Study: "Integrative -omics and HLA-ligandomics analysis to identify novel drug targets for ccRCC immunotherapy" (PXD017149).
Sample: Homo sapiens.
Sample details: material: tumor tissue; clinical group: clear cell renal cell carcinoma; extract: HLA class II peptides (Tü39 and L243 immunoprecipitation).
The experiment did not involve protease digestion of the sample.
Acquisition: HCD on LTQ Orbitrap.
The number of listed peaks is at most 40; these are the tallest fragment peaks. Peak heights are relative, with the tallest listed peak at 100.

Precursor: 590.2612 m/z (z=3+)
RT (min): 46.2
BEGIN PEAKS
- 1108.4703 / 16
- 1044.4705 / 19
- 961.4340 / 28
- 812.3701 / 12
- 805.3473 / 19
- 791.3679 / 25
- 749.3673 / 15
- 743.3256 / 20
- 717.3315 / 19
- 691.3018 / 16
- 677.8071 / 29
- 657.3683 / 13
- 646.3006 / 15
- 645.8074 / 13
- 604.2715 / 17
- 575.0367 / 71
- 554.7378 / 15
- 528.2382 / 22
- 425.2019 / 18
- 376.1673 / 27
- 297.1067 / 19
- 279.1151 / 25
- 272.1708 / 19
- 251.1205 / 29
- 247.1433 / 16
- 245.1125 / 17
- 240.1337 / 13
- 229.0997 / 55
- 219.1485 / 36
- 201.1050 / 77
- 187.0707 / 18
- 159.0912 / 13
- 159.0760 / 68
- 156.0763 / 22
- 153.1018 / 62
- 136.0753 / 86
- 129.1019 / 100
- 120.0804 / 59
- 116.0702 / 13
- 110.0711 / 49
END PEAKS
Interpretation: DAPMFVM[Oxidation]GVNHEKYD (0.99)
Precursor error: +1.2 ppm | Bond coverage: 10 of 14 | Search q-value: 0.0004 | Protein match: Glyceraldehyde-3-phosphate dehydrogenase (GAPDH, P04406) | Residues: 127-141 | Taxon: Homo sapiens | Precursor neutral mass: 1767.762 Da
Ion assignments:
* 110.0711 = immonium H
* 120.0804 = immonium F
* 136.0753 = immonium Y
* 159.0760 = a2
* 187.0707 = b2
* 297.1067 = y2
* 376.1673 = int PMF
* 425.2019 = y3
* 528.2382 = y13+++
* 554.7378 = y9++
* 604.2715 = y10++
* 645.8074 = y11-CH4SO++
* 677.8071 = y11++
* 691.3018 = y5
* 743.3256 = y12++
* 805.3473 = y6
* 961.4340 = y8
* 1044.4705 = y9-CH4SO
* 1108.4703 = y9